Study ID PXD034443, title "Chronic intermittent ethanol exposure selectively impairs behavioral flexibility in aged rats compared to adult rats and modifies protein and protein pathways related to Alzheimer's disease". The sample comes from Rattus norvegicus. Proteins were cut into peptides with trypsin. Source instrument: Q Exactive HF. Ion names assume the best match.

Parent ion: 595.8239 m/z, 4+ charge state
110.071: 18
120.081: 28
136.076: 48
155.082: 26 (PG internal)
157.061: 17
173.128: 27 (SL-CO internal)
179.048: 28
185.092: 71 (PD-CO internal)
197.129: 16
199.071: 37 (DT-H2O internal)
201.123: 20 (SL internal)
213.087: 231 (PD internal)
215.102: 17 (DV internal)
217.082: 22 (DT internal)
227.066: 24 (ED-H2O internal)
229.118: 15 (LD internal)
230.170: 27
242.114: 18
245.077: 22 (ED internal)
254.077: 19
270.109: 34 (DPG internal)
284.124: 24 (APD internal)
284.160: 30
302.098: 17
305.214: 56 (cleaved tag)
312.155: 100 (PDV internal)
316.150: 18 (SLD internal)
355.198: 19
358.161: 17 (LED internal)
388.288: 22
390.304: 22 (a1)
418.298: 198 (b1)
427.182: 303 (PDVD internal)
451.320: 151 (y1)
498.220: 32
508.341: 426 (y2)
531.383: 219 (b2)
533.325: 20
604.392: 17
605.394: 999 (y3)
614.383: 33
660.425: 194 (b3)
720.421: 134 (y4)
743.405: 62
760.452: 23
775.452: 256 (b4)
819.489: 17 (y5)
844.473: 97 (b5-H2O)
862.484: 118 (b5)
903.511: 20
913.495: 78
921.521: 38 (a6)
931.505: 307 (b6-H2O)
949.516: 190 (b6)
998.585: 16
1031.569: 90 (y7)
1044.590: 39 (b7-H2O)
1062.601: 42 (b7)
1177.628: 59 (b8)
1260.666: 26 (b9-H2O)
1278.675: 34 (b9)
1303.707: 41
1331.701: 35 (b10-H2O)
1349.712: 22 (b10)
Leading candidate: [TMTpro]-LLEDSSLDTAPDVDPGK[TMTpro] [99%]
Modifications: a TMTpro tag on the N-terminus and a TMTpro tag on K17 | Chemical formula: C91[13C]14H172N20[15N]4O37 | Theoretical neutral mass: 2379.2666 Da | Protein match: RAS protein activator like 1 (Rasal1, D3ZHY9) | Protein positions: 744-760 | Protein's organism: Rattus norvegicus | Precursor neutral mass: 2379.266 Da | Order taken from the database: P11-D12